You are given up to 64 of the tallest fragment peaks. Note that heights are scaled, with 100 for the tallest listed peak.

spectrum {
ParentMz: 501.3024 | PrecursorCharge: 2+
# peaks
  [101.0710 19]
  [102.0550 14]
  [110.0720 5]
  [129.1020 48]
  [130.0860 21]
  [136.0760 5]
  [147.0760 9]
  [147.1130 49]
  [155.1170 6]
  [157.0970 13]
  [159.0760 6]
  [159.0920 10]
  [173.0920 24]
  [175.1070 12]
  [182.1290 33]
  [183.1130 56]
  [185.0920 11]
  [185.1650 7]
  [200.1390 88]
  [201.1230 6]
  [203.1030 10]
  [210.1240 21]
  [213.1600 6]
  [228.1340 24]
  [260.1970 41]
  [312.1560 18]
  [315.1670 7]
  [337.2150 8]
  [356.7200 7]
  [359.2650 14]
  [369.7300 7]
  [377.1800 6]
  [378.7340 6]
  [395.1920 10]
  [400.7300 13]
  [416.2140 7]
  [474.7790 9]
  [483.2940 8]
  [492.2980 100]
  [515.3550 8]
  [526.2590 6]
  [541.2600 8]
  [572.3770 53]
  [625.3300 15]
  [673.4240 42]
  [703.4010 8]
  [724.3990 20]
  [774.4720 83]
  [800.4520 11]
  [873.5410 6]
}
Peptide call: QVTTGGVVLK, probability 99%
Mods: none | Formula: C44H80N12O14 | Monoisotopic mass: 1000.5917 Da | Error: -1.4 ppm | Share of listed intensity explained: 80% | Measured neutral mass: 1000.590 Da | Peptide ends: one end was not made by the enzyme | Order taken from the database: G6-V7
Peak identities: precursor-18(2+) (492.30), a2 (200.14), y8 (774.47), VT-18 internal (183.11), y6 (572.38), y1 (147.11), y1-18 (129.10), y7 (673.42), y2 (260.20), b2 (228.13), y1-17 (130.09), b2-18 (210.12), b8-18 (724.40), a1 (101.07), b3-17 (312.16), b7-18 (625.33), y3 (359.27), GV internal (157.10), TT-28 internal (175.11), TT-18 internal (185.09), TT internal (203.10), y7(2+) (337.22), y5 (515.36), VL-28 internal (185.17), TGGV internal (315.17), TG internal (159.08), VT internal (201.12), VL internal (213.16), y8-18(2+) (378.73), b6-18 (526.26), y9 (873.54)

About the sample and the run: The sample analysed here came from Mus musculus. Sample details: material: brain. Protein cleavage by trypsin. Which instrument? Q Exactive.